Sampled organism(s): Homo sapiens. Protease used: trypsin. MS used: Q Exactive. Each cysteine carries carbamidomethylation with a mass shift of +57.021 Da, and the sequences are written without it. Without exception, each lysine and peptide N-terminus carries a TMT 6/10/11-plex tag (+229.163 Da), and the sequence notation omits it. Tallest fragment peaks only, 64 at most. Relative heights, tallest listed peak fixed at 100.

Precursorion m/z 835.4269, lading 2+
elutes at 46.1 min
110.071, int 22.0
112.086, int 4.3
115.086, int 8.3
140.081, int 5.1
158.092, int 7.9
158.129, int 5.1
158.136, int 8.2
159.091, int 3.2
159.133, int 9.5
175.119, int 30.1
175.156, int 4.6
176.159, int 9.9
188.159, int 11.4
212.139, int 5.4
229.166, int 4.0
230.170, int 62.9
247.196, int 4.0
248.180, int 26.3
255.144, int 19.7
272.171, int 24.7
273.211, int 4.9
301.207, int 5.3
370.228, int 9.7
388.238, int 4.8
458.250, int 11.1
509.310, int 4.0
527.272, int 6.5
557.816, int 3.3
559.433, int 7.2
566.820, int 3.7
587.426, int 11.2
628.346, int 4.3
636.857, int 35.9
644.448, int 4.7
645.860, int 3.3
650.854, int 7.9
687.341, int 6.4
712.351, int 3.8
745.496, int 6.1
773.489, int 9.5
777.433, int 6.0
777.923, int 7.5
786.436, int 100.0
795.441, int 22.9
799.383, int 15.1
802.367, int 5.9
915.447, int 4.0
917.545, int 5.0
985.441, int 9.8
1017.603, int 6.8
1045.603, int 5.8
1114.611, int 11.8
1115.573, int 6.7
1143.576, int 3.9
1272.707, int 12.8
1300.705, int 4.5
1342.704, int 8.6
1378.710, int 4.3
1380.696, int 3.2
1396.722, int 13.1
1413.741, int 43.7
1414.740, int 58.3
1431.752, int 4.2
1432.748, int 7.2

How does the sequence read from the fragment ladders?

Charge 2+ and m/z 835.4269 put the neutral mass of the precursor at 1668.839 Da.

Series: y; read from: C-terminus; start: water plus a proton (19.018):
y1 175.119: +156.101 = R
y2 272.171: +97.052 = P
y3 458.250: +186.079 = W
Remainder from the last y ion to MH+: 1211.60 = residues left unassigned

b series read N-terminus first; origin at a proton (1.007):
b1 587.426: +586.419 = K(+229.16) with the terminal +229.16
b2 644.448: +57.022 = G
b3 773.489: +129.041 = E
b5 917.545: +144.056 = a gap consistent with G + S
b6 1045.603: +128.058 = Q

From b 1045.603, y 458.250 and the neutral mass: 167.00 = S(+79.97)

Putting the steps together: KGE[144.056]QS[Phospho]WPR. This is not a full sequence.

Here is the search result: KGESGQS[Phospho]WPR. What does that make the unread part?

SG weighs 144.053, for the gap of 144.056.
Peptide mass: 1668.839 Da (calculated).

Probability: 99%
Annotation: 175.119 = y1 | 272.171 = y2 | 458.250 = y3 | 587.426 = b1 | 644.448 = b2 | 773.489 = b3 | 917.545 = b5 | 1045.603 = b6 | 158.092 = y1-NH3 | 255.144 = y2-NH3 | 527.272 = y4-H3PO4 | 712.351 = y6-H3PO4 | 799.383 = y7-H3PO4 | 985.441 = y9-H3PO4 | 557.816 = b7-H3PO4 2+ | 1300.705 = b8-H3PO4 | 650.854 = b8-H3PO4 2+ | 559.433 = a1 | 745.496 = a3 | 1017.603 = a6 | 786.436 = prec-H3PO4 2+ | 112.086 = imm R-NH3 | 159.091 = imm W | 230.170 = intact tag